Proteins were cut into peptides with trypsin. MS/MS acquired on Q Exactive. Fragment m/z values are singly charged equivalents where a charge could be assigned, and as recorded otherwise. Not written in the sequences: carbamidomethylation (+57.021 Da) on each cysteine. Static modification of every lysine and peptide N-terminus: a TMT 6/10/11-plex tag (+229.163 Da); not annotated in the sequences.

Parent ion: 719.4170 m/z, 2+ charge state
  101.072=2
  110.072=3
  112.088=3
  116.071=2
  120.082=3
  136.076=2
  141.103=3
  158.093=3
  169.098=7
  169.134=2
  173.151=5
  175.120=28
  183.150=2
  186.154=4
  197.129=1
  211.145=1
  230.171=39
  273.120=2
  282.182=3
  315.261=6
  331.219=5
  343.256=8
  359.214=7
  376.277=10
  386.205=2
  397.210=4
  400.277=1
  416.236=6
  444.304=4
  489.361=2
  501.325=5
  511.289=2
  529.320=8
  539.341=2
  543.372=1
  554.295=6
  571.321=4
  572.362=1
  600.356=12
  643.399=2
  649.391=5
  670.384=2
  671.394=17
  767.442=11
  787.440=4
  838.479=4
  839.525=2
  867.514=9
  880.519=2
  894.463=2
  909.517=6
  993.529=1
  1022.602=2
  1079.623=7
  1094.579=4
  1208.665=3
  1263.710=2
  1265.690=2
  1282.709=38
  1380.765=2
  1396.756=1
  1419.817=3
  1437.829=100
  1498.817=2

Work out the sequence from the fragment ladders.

The neutral mass of the precursor (m/z 719.4170, 2+) is 1436.819 Da.

The y-ion series, read from the C-terminus, with a start of 19.018 (water plus a proton):
y1 175.120: +156.102 = R
y? 571.321: +396.201 = residues left unassigned
y? 670.384: +99.063 = V
y? 767.442: +97.058 = P
y? 838.479: +71.037 = A
y? 909.517: +71.038 = A
y? 1022.602: +113.085 = L/I
y? 1079.623: +57.021 = G
Subtracting the last y ion from MH+: 358.20 = E with the terminal +229.16

b ions in order from the N-terminus, measured from a proton (1.007):
b1 359.214: +358.207 = E with the terminal +229.16
b2 416.236: +57.022 = G
b3 529.320: +113.084 = L/I
b4 600.356: +71.036 = A
b5 671.394: +71.038 = A
b7 867.514: +196.120 = a gap, perhaps P + V
b? 1263.710: +396.196 = residues left unassigned
From the last b ion to the whole peptide (MH+ - H2O): 156.11 = R

Combined: EGLAAPV[gap 396.196]R. These steps give only the mass of each gap. L is written for L/I.

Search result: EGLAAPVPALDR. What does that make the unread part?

The gap of 396.196 is PALD, calculated 396.201.
Total: 1436.819 Da calculated, 1436.819 Da from the precursor.

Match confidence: 0.99
Interpreted peaks: 112.088 (Imm-R-NH3), 158.093 (y1-NH3), 175.120 (y1), 230.171 (whole tag), 273.120 (y2-NH3), 282.182 (internal PAL), 331.219 (a1), 359.214 (b1), 386.205 (y3-NH3), 397.210 (internal PALD), 416.236 (b2), 501.325 (a3), 529.320 (b3), 554.295 (y5-NH3), 571.321 (y5), 572.362 (a4), 600.356 (b4), 643.399 (a5), 670.384 (y6), 671.394 (b5), 767.442 (y7), 838.479 (y8), 839.525 (a7), 867.514 (b7), 909.517 (y9), 1022.602 (y10), 1079.623 (y11), 1263.710 (b11), 1437.829 (parent)